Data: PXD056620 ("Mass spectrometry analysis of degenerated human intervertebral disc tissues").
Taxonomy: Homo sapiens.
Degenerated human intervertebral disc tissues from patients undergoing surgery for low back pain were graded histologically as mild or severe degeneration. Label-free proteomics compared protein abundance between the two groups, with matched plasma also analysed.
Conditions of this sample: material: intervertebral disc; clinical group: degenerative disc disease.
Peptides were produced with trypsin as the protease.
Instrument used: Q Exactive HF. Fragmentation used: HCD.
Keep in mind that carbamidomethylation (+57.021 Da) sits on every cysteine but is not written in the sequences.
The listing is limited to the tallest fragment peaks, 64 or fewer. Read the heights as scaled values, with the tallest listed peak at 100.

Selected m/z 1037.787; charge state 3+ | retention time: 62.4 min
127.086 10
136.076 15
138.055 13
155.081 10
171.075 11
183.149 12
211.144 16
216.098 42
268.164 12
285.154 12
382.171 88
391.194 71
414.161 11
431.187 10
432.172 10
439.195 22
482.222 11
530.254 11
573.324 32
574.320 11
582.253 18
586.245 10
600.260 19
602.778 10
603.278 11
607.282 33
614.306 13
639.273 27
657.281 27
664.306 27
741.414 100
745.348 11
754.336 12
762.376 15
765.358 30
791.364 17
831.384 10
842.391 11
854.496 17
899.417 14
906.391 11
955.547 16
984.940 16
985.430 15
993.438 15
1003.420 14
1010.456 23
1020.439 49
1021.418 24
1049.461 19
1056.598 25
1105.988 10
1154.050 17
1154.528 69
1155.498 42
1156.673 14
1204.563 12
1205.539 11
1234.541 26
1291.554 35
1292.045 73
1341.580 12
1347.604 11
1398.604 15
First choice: TNTNVNCPIECFMPLDVQ(+0.98)ADREDSRE
Match probability: 75%
Measured neutral mass: 3110.339 Da
Peaks accounted for: 216.098 = b2; 391.194 = y3; 414.161 = b4-NH3; 431.187 = b4; 530.254 = b5; 603.278 = y10(2+); 791.364 = y6; 831.384 = y14(2+); 906.391 = y7; 984.940 = y16(2+); 1049.461 = y17(2+); 1105.988 = y18(2+); 1154.528 = y19(2+); 1205.539 = y10; 1234.541 = y20(2+); 1291.554 = y21(2+); 1292.045 = y21(2+) M+1